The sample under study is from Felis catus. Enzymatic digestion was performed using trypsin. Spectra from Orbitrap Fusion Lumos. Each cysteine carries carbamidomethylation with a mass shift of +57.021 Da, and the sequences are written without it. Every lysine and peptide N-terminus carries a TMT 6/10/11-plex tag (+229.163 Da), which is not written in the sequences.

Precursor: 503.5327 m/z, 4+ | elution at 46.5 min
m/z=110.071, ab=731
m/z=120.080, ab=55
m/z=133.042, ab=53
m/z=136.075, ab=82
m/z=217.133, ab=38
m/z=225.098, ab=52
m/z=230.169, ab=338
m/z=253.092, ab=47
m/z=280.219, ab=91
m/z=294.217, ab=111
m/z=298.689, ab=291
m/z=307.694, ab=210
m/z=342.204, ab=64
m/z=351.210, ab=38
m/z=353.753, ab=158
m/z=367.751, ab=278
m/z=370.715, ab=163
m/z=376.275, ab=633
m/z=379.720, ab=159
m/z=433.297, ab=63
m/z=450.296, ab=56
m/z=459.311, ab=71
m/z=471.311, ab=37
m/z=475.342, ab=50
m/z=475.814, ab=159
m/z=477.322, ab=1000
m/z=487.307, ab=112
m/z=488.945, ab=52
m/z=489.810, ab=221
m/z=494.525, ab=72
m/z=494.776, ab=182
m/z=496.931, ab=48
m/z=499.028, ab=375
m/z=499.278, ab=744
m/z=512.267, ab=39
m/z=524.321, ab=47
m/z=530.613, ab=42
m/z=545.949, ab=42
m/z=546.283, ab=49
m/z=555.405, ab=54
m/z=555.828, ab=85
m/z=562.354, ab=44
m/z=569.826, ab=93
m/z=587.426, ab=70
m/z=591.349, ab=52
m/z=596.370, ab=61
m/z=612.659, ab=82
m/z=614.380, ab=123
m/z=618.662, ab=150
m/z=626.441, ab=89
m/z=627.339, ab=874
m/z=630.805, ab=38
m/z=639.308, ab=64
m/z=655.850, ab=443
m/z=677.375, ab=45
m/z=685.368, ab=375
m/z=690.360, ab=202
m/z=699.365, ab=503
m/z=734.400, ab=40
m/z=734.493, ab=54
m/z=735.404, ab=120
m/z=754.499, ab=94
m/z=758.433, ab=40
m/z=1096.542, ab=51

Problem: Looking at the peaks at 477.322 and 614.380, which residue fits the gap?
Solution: Observed difference: 137.058. Matching residue: histidine (H). Residue mass: 137.059.

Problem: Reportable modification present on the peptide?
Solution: No modification to report.

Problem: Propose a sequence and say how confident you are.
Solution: KFPFCDGSHTK (0.99)

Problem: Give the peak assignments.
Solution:
y2: 477.32
b6²⁺: 627.34
parent-NH3⁴⁺: 499.28
imm(H): 110.07
y1: 376.28
b8²⁺: 699.37
b7²⁺: 655.85
parent-H2O⁴⁺: 499.03
cleaved tag: 230.17
y3-H2O²⁺: 298.69
b2²⁺: 367.75
b4²⁺: 489.81
y3²⁺: 307.69
b8-H2O²⁺: 690.36
y5-H2O²⁺: 370.72
y5²⁺: 379.72
y3: 614.38
b1²⁺: 294.22
b5²⁺: 569.83
y2-H2O: 459.31
b1: 587.43
y4-H2O²⁺: 342.20
y9²⁺: 639.31
y3-H2O: 596.37
imm(F): 120.08
b2: 734.49
imm(C(cam)): 133.04
int SH: 225.10
b10³⁺+i: 546.28
b10³⁺: 545.95
y5: 758.43
b9³⁺: 512.27
y4²⁺: 351.21

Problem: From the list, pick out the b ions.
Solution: b1, b2, b4, b5, b6, b7, b8, b9 and b10.

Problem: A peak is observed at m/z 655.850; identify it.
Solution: The identity of the m/z 655.850 peak is b7²⁺: the first 7 residues (KFPFCDG), charge 2+.

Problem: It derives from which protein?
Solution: CDGSH iron-sulfur domain-containing protein 2 (CISD1, A0ABI7Z8T9), residues 175 to 185.

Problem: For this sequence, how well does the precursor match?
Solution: We calculate m/z 503.5314, so the error is +2.6 ppm.